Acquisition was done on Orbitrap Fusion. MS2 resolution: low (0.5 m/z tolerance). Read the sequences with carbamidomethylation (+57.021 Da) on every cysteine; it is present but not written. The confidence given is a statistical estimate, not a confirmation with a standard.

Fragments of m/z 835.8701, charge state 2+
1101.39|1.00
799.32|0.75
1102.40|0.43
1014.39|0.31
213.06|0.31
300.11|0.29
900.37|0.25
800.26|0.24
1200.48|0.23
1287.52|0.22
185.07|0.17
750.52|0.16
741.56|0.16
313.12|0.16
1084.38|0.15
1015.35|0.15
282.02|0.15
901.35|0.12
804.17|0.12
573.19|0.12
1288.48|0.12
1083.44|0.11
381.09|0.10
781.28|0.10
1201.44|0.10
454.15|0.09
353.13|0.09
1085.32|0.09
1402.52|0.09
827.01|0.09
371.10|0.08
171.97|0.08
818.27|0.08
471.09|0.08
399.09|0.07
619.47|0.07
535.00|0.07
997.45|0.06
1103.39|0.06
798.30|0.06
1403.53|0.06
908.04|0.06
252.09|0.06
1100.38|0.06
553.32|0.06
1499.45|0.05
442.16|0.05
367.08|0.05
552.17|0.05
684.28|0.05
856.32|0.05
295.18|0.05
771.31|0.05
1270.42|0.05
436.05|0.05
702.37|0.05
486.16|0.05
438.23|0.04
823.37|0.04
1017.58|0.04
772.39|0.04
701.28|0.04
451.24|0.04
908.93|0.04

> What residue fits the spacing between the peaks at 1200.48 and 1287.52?
Peak-to-peak difference 87.04; matches serine (S), residue mass 87.03.

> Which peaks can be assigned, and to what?
1101.39 y9; 799.32 y6; 1102.40 y9 iso1; 1014.39 y8; 900.37 y7; 800.26 y6 iso1; 1200.48 y10; 1287.52 y11; 185.07 y1; 750.52 y13++; 313.12 y2; 1084.38 y9-NH3; 1015.35 y8 iso1; 901.35 y7 iso1; 573.19 y4; 1288.48 y11 iso1; 1083.44 y9-H2O; 781.28 y6-H2O; 1201.44 y10 iso1; 454.15 b5-NH3; 1085.32 y9-NH3 iso1; 1402.52 y12; 827.01 precursor-H2O++; 171.97 b2; 471.09 b5; 997.45 y8-NH3; 798.30 y14-H2O++; 1403.53 y12 iso1; 252.09 b3-NH3; 442.16 y3; 367.08 b4-NH3; 552.17 b6-H2O; 684.28 y5-H2O; 295.18 y2-H2O; 771.31 b8; 1270.42 y11-NH3; 702.37 y5

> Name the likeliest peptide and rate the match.
* GNPDSVSNTPEMEQR(+10) [99%]

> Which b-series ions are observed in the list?
b2, b5 and b8.

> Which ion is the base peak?
That's y9 at m/z 1101.39, in other words the last 9 residues (SNTPEMEQR), charge 1+.